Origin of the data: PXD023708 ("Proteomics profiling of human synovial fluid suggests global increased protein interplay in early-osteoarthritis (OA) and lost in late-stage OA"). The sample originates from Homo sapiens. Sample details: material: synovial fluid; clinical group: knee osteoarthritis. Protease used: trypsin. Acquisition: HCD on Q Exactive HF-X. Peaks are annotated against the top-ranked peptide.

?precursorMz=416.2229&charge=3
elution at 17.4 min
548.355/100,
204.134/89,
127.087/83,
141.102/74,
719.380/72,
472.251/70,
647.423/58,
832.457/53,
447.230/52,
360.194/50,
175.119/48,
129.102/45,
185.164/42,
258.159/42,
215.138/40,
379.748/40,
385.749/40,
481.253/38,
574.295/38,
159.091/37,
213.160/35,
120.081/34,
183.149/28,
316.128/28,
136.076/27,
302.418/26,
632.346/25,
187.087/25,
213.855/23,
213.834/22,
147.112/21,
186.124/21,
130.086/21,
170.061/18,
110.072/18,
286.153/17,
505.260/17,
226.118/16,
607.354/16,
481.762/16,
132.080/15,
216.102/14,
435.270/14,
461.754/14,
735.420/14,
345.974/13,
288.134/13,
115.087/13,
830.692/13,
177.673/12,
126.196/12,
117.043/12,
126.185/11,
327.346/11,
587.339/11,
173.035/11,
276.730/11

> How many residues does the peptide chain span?
Residues: 10.

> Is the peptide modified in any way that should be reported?
Yes, it is modified: carbamidomethylation on K6.

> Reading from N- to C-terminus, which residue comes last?
Arginine, written R.

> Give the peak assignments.
m/z 719.38: y6
m/z 472.25: y8-H2O++
m/z 832.46: y7
m/z 447.23: y4
m/z 360.19: y6++
m/z 175.12: y1
m/z 258.16: a2
m/z 481.25: y8++
m/z 574.30: y9++
m/z 159.09: W immonium
m/z 632.35: y5
m/z 286.15: b2

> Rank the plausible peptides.
1. VWELSK[Carbamidomethyl]ANSR	fairly confident, 90%

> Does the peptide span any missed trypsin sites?
Zero missed sites.

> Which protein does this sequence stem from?
Antithrombin-III (SERPINC1, P01008), residues 80 to 89.